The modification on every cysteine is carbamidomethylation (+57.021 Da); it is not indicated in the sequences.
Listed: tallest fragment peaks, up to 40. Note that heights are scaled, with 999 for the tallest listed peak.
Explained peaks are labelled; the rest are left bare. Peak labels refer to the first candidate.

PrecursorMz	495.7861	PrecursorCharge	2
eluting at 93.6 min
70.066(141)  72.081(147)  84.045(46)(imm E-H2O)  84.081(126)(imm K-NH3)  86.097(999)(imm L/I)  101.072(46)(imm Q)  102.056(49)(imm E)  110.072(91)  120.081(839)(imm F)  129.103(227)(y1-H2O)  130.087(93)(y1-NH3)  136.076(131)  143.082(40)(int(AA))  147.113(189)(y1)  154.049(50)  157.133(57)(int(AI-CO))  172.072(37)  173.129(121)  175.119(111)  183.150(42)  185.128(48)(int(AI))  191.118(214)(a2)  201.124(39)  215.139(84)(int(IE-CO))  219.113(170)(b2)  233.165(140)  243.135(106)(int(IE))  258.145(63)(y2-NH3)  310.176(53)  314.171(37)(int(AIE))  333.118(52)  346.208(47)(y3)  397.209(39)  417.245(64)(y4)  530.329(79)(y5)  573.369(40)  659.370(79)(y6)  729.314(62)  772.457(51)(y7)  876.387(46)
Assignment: FAIEIAAQK
Match probability: 0.99
Mods: none; Calculated mass: 989.5546 Da; Error: +3.1 ppm; Explained intensity: 74%; Backbone bonds with an ion: 6 of 8; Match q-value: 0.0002; Protein's organism: Caenorhabditis elegans; Order taken from the database: F1-A2, A7-Q8

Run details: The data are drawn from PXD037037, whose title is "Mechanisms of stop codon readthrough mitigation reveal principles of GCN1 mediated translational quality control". The study's record names Caenorhabditis elegans and Homo sapiens. Proteins were subjected to digestion with trypsin. MS instrument: Q Exactive HF | fragmentation: HCD.